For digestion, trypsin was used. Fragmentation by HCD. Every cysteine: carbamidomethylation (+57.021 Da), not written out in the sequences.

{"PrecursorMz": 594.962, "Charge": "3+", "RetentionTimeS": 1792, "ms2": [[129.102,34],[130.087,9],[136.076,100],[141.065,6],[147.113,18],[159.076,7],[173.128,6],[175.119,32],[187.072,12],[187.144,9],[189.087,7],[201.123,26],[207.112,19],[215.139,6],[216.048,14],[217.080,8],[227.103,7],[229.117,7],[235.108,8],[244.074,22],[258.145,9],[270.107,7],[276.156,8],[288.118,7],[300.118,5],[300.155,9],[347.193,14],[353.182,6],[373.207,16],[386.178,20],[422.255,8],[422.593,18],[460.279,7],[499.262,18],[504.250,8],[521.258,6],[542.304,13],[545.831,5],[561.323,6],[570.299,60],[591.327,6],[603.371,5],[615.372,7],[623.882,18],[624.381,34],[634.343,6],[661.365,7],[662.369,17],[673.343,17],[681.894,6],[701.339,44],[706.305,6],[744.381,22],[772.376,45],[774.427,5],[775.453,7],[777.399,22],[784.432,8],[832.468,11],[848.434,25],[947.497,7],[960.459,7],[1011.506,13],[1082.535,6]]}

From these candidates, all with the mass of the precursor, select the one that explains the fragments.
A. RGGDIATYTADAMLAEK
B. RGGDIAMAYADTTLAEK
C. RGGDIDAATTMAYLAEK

Answer: B (RGGDIAMAYADTTLAEK). The matched b and y ions number 9 for A, 15 for B and 6 for C.

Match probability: 99%
Fragment ions: 129.102 is y1-H2O, 130.087 is y1-NH3, 136.076 is imm(Y), 147.113 is y1, 159.076 is AD-CO internal, 187.072 is AD internal, 187.144 is TL-CO internal, 189.087 is DT-CO internal, 201.123 is DI-CO internal, 207.112 is AY-CO internal, 215.139 is TL internal, 217.080 is DT internal, 229.117 is DI internal, 235.108 is AY internal, 258.145 is y2-H2O, 270.107 is ADT-H2O internal, 276.156 is y2, 288.118 is ADT internal, 300.155 is DIA internal, 347.193 is y3, 386.178 is b4, 460.279 is y4, 499.262 is b5, 542.304 is a6, 561.323 is y5, 570.299 is b6, 662.369 is y6, 673.343 is a7, 701.339 is b7, 744.381 is a8, 772.376 is b8, 777.399 is y7, 848.434 is y8, 1011.506 is y9, 1082.535 is y10